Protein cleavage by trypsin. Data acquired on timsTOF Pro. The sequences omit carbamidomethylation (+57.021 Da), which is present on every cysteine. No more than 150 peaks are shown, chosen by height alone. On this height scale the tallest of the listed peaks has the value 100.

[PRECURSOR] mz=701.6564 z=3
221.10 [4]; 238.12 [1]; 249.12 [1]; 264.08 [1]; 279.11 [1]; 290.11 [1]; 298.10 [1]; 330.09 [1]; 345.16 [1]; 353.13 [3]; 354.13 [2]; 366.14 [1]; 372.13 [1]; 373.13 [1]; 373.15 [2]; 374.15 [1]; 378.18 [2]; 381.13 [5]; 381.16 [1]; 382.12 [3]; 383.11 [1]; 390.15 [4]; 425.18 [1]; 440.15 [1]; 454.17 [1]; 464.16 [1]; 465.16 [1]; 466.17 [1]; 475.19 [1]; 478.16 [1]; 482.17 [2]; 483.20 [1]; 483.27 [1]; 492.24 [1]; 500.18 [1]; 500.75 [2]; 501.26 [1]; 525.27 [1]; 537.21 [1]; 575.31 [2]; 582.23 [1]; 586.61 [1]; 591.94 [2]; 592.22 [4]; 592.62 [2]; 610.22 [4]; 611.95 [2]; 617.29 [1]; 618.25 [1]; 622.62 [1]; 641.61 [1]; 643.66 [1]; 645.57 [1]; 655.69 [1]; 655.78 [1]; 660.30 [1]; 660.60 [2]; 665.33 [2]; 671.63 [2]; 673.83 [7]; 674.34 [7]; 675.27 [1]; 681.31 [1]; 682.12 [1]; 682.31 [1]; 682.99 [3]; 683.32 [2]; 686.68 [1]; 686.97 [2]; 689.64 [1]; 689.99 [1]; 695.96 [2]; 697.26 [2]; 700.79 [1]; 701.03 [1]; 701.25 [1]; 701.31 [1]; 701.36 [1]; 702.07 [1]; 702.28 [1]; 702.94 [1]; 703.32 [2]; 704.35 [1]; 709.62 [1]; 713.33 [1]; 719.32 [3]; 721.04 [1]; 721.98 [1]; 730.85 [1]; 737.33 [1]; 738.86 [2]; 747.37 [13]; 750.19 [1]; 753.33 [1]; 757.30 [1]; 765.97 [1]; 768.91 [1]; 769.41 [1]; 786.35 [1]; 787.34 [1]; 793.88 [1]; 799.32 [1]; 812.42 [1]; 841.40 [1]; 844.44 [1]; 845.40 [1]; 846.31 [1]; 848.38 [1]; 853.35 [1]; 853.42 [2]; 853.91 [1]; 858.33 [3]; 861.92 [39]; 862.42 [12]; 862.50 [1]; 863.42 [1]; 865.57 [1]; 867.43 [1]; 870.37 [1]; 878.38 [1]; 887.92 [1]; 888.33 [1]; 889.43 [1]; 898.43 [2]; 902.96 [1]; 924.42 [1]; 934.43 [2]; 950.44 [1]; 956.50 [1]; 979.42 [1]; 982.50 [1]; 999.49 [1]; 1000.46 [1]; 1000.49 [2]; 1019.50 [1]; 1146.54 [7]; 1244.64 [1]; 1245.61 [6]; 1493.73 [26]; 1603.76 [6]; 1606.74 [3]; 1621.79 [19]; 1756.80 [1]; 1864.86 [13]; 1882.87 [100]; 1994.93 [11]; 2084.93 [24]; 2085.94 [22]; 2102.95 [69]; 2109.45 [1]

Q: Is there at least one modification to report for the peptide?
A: No, nothing to report.

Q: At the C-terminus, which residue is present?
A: Lysine (K)

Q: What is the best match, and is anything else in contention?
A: GYCTQFTVFTGHEGENKK
P(correct): 99%

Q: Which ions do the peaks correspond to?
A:
1882.87 y_16
2102.95 precursor
861.92 y_15++
1493.73 y_13
1621.79 y_14
747.37 y_13++
1864.86 y_16-H2O
862.42 y_15++ iso1
673.83 y_12++
674.34 y_12++ iso1
1146.54 y_10
1245.61 y_11
1603.76 y_14-H2O
381.13 b_3
610.22 b_5
592.22 b_5-H2O
221.10 b_2
858.33 b_7
353.13 a_3
898.43 y_8
853.42 y_15-NH3++
482.17 b_4
738.86 y_13-NH3++
575.31 y_5
665.33 y_12-NH3++
841.40 y_7
999.49 y_9
704.35 y_6
464.16 b_4-H2O
501.26 y_4-NH3
249.12 int(FT)
757.30 b_6
537.21 int(CTQF)